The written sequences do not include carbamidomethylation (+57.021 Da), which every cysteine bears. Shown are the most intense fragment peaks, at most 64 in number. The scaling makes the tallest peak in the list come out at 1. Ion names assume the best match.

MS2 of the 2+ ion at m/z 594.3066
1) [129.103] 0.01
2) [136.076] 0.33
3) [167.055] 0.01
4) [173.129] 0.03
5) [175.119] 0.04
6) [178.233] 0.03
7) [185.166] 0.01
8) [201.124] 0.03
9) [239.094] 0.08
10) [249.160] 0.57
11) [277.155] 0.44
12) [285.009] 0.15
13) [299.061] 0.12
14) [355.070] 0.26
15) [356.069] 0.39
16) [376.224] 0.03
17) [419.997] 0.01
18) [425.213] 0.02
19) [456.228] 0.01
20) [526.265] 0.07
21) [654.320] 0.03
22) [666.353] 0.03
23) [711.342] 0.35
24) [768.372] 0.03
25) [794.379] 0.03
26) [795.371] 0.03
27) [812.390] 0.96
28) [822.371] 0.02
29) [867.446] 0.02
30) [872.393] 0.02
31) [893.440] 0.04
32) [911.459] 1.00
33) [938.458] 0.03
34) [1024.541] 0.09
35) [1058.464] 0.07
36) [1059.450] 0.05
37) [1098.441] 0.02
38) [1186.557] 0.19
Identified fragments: [(175.119, "y1 +R"), (425.213, "y3 +YS"), (526.265, "y4 +T"), (654.320, "y5 +Q"), (711.342, "y6 +G"), (812.390, "y7 +T"), (911.459, "y8 +V"), (456.228, "y8^2"), (1024.541, "y9 +I"), (277.155, "b2 +YI"), (376.224, "b3 +V"), (794.379, "y7-18"), (893.440, "y8-18"), (249.160, "a2"), (173.129, "internal VT-28"), (201.124, "internal VT"), (136.076, "imm Y")]
Candidate: YIVTGQTYSR
Conf.: about even
Alternatives: YLVTGQTYSR - about even
These differ only by I and L, which have the same mass.
Measured neutral mass: 1186.599 Da

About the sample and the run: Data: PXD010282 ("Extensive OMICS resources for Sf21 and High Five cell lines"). Species listed for the study: Spodoptera frugiperda and Trichoplusia ni. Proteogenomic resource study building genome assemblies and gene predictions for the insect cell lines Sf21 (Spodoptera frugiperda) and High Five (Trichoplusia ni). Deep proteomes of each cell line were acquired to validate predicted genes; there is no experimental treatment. Sample details: strain: High Five; material: cells; extract: tryptic peptides, high pH reversed-phase prefractionated; method: MaxQuant Andromeda peak list, HCD FTMS. Digestion of the proteins employed trypsin. Note that fragments of known charge are reported as if singly charged.